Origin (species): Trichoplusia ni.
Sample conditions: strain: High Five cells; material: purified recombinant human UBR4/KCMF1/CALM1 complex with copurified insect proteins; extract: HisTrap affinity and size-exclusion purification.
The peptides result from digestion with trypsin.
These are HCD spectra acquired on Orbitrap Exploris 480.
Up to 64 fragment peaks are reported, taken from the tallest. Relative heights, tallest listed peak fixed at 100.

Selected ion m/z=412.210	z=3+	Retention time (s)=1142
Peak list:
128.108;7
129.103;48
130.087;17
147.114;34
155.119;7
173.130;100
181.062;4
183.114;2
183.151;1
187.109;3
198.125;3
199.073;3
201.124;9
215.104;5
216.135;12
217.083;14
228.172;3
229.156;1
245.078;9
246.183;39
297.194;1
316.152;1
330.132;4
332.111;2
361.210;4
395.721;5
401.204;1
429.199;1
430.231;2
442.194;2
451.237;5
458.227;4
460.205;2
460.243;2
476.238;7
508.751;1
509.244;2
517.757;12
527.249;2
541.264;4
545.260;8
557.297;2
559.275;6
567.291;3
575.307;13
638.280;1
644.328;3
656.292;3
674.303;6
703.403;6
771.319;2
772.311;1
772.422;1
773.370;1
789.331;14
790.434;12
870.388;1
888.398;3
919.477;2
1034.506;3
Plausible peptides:
#1 TVDESKVDDVK (prob. 0.99)
Modified residues: none
Calculated mass: 1233.6089 Da
Matched intensity: 84%
Backbone bonds with an ion: 10 of 10
Protein match: Kinesin-like protein KIF20B isoform X1 (LOC113499871, A0A7E5W7P1)
Position in protein: 712-722
Precursor neutral mass: 1233.608 Da
Order not shown by the fragments: none
Annotation:
y1-H2O	129.10
y1-NH3	130.09
y1	147.11
a2	173.13
b2-H2O	183.11
int VD-CO	187.11
int SK-H2O	198.13
int ES-H2O	199.07
b2	201.12
int VD	215.10
int SK	216.14
int ES	217.08
y2-H2O	228.17
y2-NH3	229.16
int DE	245.08
y2	246.18
b3	316.15
int VDD	330.13
int DES	332.11
y3	361.21
y7^2	395.72
b8-NH3^2	429.20
int SKVD	430.23
y8-H2O^2	451.24
y4-H2O	458.23
int DESK	460.21
y8^2	460.24
y4	476.24
y9-H2O^2	508.75
y9-NH3^2	509.24
y9^2	517.76
y5-H2O	557.30
y10^2	567.29
y5	575.31
y6	703.40
y7-H2O	772.42
y7	790.43
y8	919.48
y9	1034.51